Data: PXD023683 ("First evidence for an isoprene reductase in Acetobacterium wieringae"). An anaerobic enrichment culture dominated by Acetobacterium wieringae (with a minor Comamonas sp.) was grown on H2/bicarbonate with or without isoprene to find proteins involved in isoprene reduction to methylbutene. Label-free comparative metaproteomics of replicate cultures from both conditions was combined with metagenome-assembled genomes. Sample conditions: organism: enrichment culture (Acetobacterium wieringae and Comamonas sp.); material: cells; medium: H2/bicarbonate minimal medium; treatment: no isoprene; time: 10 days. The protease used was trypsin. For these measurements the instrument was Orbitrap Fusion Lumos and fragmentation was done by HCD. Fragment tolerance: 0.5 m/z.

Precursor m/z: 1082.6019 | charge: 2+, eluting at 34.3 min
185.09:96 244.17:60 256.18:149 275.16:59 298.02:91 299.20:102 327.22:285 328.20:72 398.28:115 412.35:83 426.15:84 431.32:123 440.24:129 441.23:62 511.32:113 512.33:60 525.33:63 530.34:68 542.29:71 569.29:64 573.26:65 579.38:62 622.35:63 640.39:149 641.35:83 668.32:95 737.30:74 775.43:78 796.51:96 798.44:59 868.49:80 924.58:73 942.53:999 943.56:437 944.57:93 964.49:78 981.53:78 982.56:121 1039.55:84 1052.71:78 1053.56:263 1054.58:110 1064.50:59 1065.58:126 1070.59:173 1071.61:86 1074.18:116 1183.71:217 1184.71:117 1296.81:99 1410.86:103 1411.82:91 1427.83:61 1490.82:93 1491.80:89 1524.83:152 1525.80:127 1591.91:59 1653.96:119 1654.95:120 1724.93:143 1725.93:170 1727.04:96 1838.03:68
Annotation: b2 (185.09); b3 (256.18); y2 (275.16); a4 (299.20); b4 (327.22); a5 (412.35); y4 (431.32); b5 (440.24); b6 (511.32); y5 (530.34); b7-H2O (622.35); b7 (640.39); b8-NH3 (737.30); b9 (868.49); y9-H2O (924.58); y9 (942.53); y9 13C (943.56); b10-NH3 (964.49); b10 (981.53); y10-H2O (1052.71); y10-NH3 (1053.56); y10-NH3 13C (1054.58); y10 (1070.59); y10 13C (1071.61); y11 (1183.71); y11 13C (1184.71); y12 (1296.81); y13 (1410.86); y13 13C (1411.82); y14 (1524.83); y14 13C (1525.80); y15 (1653.96); y15 13C (1654.95); y16 (1724.93); y16 13C (1725.93); y17 (1838.03)
What it could be:
- AIAALAENNLLQPGEEVGVKK: firm
Chemical formula: C95H162N26O31 | Precursor mass error: -0.3 ppm | Share of listed intensity explained: 71% | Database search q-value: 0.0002 | Precursor neutral mass: 2163.189 Da